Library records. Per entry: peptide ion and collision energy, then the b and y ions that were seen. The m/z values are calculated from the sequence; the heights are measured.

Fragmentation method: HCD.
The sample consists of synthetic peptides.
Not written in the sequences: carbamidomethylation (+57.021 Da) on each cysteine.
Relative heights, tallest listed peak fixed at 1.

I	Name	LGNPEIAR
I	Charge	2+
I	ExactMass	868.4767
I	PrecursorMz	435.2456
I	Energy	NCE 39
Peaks
1. (171.113 0.24) = b_2
2. (175.119 0.42) = y_1
3. (246.156 0.19) = y_2
4. (285.156 0.06) = b_3
5. (293.171 0.26) = y_5²⁺
6. (359.240 0.43) = y_3
7. (488.283 0.35) = y_4
8. (585.336 1.00) = y_5
9. (699.378 0.10) = y_6
10. (756.400 0.44) = y_7

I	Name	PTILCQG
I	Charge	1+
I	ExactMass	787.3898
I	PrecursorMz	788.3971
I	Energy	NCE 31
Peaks
1. (199.108 0.53) = b_2
2. (204.098 0.36) = y_2
3. (312.192 1.00) = b_3
4. (364.129 0.57) = y_3
5. (425.276 0.49) = b_4
6. (585.307 0.27) = b_5

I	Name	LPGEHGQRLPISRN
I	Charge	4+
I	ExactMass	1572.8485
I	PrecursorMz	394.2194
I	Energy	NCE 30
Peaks
1. (211.144 0.01) = b_2
2. (292.488 0.02) = b_8³⁺
3. (293.669 0.02) = y_5²⁺
4. (376.194 0.05) = y_3
5. (393.223 0.10) = y_10³⁺
6. (428.262 0.03) = y_7²⁺
7. (436.237 0.02) = y_11³⁺
8. (438.228 0.06) = b_8²⁺
9. (455.244 0.19) = y_12³⁺
10. (487.595 1.00) = y_13³⁺
11. (489.278 0.03) = y_4
12. (492.291 0.02) = y_8²⁺
13. (520.802 0.25) = y_9²⁺
14. (543.296 0.03) = b_10²⁺
15. (586.331 0.10) = y_5
16. (589.331 0.19) = y_10²⁺
17. (653.852 0.07) = y_11²⁺
18. (682.363 0.39) = y_12²⁺
19. (699.415 0.02) = y_6

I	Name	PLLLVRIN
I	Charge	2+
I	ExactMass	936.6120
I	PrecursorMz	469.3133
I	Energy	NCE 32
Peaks
1. (211.144 0.40) = b_2
2. (324.228 0.14) = b_3
3. (501.314 0.21) = y_4
4. (614.398 0.34) = y_5
5. (727.482 1.00) = y_6
6. (840.567 0.42) = y_7

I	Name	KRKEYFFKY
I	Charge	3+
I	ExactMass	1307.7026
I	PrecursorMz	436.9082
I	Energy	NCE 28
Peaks
1. (182.081 1.00) = y_1
2. (207.153 0.03) = b_3²⁺
3. (271.674 0.08) = b_4²⁺
4. (285.203 0.05) = b_2
5. (302.660 0.04) = y_4²⁺
6. (310.176 0.23) = y_2
7. (353.206 0.18) = b_5²⁺
8. (413.298 0.09) = b_3
9. (426.740 0.30) = b_6²⁺
10. (457.245 0.23) = y_3
11. (500.274 0.79) = b_7²⁺
12. (542.341 0.11) = b_4
13. (564.322 0.79) = b_8²⁺
14. (590.811 0.09) = y_8²⁺
15. (604.313 0.23) = y_4
16. (705.404 0.09) = b_5
17. (767.376 0.09) = y_5
18. (852.473 0.28) = b_6
19. (999.541 0.41) = b_7

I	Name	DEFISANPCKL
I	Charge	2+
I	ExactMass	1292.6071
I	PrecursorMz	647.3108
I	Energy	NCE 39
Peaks
1. (132.102 0.02) = y_1
2. (245.077 1.00) = b_2
3. (260.197 0.21) = y_2
4. (392.145 0.17) = b_3
5. (420.228 0.10) = y_3
6. (517.280 0.44) = y_4
7. (631.323 0.05) = y_5
8. (702.360 0.03) = y_6
9. (789.392 0.17) = y_7
10. (902.476 0.06) = y_8
11. (1049.545 0.01) = y_9

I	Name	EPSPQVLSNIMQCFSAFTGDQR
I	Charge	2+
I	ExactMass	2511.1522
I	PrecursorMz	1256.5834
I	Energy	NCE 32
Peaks
1. (175.119 0.10) = y_1
2. (227.103 0.04) = b_2
3. (303.178 1.00) = y_2
4. (475.226 0.20) = y_4
5. (576.274 0.27) = y_5
6. (638.314 0.09) = b_6
7. (723.342 0.32) = y_6
8. (751.398 0.08) = b_7
9. (794.379 0.16) = y_7
10. (881.411 0.34) = y_8
11. (1028.480 0.18) = y_9
12. (1188.510 0.25) = y_10
13. (1316.569 0.17) = y_11
14. (1447.609 0.25) = y_12
15. (1560.693 0.07) = y_13
16. (1674.736 0.06) = y_14
17. (1761.768 0.17) = y_15
18. (1874.852 0.11) = y_16

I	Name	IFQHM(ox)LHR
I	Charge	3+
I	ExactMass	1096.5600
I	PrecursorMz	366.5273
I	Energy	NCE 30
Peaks
1. (175.119 0.90) = y_1
2. (261.160 0.08) = b_2
3. (286.652 0.02) = y_4²⁺
4. (312.178 0.52) = y_2
5. (337.160 0.02) = b_5²⁺
6. (355.182 1.00) = y_5²⁺
7. (419.211 0.10) = y_6²⁺
8. (425.262 0.60) = y_3
9. (492.745 0.55) = y_7²⁺
10. (572.297 0.56) = y_4
11. (673.313 0.06) = b_5
12. (709.356 0.67) = y_5
13. (837.415 0.02) = y_6

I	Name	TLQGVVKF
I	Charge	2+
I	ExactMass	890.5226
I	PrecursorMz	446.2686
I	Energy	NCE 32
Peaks
1. (166.086 0.69) = y_1
2. (215.139 0.68) = b_2
3. (294.181 1.00) = y_2
4. (339.203 0.17) = y_6²⁺
5. (393.250 0.32) = y_3
6. (400.219 0.09) = b_4
7. (492.318 0.08) = y_4
8. (499.287 0.04) = b_5
9. (549.340 0.47) = y_5
10. (677.398 0.46) = y_6
11. (790.482 0.04) = y_7

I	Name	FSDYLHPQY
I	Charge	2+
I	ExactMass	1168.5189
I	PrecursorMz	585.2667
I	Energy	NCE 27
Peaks
1. (182.081 0.08) = y_1
2. (235.108 0.37) = b_2
3. (310.140 0.03) = y_2
4. (350.135 0.18) = b_3
5. (407.193 0.51) = y_3
6. (494.730 0.04) = b_8²⁺
7. (511.733 0.02) = y_8²⁺
8. (513.198 0.03) = b_4
9. (544.251 0.19) = y_4
10. (626.282 0.05) = b_5
11. (657.336 0.18) = y_5
12. (763.341 0.12) = b_6
13. (820.399 0.28) = y_6
14. (860.394 0.01) = b_7
15. (935.426 1.00) = y_7
16. (988.452 0.07) = b_8
17. (1022.458 1.00) = y_8

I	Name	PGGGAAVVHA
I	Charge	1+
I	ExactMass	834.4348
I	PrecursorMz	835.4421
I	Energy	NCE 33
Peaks
1. (212.103 0.05) = b_3
2. (227.114 0.40) = y_2
3. (269.124 0.13) = b_4
4. (326.182 0.18) = y_3
5. (340.162 0.34) = b_5
6. (411.199 1.00) = b_6
7. (425.251 0.10) = y_4
8. (496.288 0.05) = y_5
9. (510.267 0.95) = b_7
10. (609.336 0.40) = b_8
11. (681.368 0.05) = y_8
12. (738.389 0.03) = y_9
13. (746.394 0.21) = b_9

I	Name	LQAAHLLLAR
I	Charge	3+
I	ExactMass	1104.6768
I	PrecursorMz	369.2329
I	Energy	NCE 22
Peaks
1. (175.119 0.04) = y_1
2. (242.150 0.15) = b_2
3. (246.156 0.05) = y_2
4. (261.145 0.04) = b_5²⁺
5. (317.687 0.02) = b_6²⁺
6. (359.240 0.18) = y_3
7. (361.737 0.38) = y_6²⁺
8. (397.256 0.13) = y_7²⁺
9. (432.774 1.00) = y_8²⁺
10. (472.324 0.28) = y_4
11. (496.804 0.34) = y_9²⁺
12. (521.283 0.06) = b_5
13. (585.408 0.22) = y_5
14. (634.367 0.02) = b_6
15. (722.467 0.05) = y_6
16. (793.504 0.04) = y_7

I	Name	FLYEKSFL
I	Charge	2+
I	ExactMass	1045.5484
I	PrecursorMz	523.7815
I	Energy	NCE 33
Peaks
1. (132.102 0.16) = y_1
2. (261.160 0.54) = b_2
3. (279.170 0.08) = y_2
4. (366.202 0.03) = y_3
5. (393.705 0.04) = y_6²⁺
6. (424.223 0.04) = b_3
7. (450.247 0.01) = y_7²⁺
8. (494.297 0.63) = y_4
9. (553.266 0.03) = b_4
10. (623.340 0.36) = y_5
11. (681.361 0.02) = b_5
12. (768.393 0.20) = b_6
13. (786.403 1.00) = y_6
14. (899.487 0.14) = y_7
15. (915.461 0.02) = b_7